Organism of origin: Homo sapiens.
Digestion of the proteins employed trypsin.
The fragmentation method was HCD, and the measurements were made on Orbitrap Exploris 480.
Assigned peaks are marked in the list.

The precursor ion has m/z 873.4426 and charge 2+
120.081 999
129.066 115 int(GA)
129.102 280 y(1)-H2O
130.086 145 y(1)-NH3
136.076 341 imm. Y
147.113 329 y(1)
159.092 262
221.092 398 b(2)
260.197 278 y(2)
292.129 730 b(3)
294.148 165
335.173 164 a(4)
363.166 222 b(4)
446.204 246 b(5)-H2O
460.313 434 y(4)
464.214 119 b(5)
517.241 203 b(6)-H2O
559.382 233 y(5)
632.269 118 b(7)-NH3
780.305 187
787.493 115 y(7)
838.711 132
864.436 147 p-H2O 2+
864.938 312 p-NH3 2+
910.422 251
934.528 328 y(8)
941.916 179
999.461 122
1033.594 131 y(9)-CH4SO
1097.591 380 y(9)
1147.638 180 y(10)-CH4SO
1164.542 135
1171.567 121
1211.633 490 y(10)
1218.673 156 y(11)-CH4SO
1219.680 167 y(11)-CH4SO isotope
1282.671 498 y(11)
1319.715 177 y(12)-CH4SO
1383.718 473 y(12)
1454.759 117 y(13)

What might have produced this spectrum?
YGAATANYM[+15.9949]EVVSLLK, secure